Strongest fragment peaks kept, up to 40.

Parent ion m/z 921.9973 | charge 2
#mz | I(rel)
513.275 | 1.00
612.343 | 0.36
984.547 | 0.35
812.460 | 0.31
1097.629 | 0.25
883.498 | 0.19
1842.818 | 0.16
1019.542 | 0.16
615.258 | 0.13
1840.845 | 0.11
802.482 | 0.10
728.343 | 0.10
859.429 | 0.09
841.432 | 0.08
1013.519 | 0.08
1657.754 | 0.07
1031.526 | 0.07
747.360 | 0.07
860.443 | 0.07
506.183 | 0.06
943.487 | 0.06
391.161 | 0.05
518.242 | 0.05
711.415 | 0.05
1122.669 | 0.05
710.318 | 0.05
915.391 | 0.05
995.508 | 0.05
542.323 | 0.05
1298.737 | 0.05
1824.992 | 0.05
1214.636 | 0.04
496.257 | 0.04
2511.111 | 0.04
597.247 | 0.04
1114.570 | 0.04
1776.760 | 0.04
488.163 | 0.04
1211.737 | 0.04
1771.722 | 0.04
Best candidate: SETDLSLLTATVVPPSGR
Assignment confidence: 0.90
Also possible: none
Monoisotopic mass: 1841.9735 Da; Precursor mass error: +3.6 ppm; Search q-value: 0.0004; Measured neutral mass: 1841.980 Da; Termini: one end was not made by the enzyme
Marked peaks:
513.275  y5
612.343  y6 +V
711.415  y7 +V
812.460  y8 +T
883.498  y9 +A
984.547  y10 +T
1097.629  y11 +L
859.429  b8
1031.526  b10 +TA
496.257  y5-NH3
615.258  b6-H2O
728.343  b7-H2O
841.432  b8-H2O
1013.519  b10-H2O
1114.570  b11-H2O

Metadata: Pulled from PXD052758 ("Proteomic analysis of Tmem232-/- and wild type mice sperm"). The material is from Mus musculus. Sample details: material: sperm from caudal epididymis; time: 8 weeks old; multiplexed genotypes: Tmem232 knockout and wild type. The protease here was trypsin. Recorded on timsTOF Pro. Peaks come from MaxQuant's processed lists, in which most multiply charged fragments are given as 1+.